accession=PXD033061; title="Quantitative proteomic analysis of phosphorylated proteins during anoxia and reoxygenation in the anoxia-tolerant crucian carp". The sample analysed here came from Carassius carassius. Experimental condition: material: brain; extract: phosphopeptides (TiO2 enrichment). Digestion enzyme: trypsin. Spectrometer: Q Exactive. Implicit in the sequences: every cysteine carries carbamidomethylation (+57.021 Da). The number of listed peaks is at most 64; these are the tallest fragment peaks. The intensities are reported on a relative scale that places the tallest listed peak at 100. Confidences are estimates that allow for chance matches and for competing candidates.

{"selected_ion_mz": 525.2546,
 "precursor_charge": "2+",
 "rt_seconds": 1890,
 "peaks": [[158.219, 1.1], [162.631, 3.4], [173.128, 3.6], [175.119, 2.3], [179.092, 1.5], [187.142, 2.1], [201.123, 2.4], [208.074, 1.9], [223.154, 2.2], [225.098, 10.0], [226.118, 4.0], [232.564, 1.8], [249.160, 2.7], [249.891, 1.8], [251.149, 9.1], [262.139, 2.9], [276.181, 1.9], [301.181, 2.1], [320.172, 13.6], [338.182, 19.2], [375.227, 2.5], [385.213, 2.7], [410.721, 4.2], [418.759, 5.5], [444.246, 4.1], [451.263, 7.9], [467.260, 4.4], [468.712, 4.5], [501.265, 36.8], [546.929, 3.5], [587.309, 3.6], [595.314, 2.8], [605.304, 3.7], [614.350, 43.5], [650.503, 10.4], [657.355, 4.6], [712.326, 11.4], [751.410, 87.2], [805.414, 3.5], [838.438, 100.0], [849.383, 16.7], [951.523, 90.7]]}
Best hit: ISHLGS(ph)LDK
P(correct): 99%
Error: -0.7 ppm
Cleavages seen: 6 of 8
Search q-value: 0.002
Observed mass: 1048.495 Da
Marked peaks: y_8-H3PO4 at 838.438; y_7-H3PO4 at 751.410; y_6-H3PO4 at 614.350; y_5-H3PO4 at 501.265; b_3 at 338.182; y_7 at 849.383; b_3-H2O at 320.172; y_6 at 712.326; internal-SH at 225.098; internal-HL at 251.149; b_4 at 451.263; y_8^2 at 468.712; y_4-H3PO4 at 444.246; a_2 at 173.128; b_8-H3PO4 at 805.414; y_2 at 262.139; y_3 at 375.227; b_2 at 201.123; internal-HL-CO at 223.154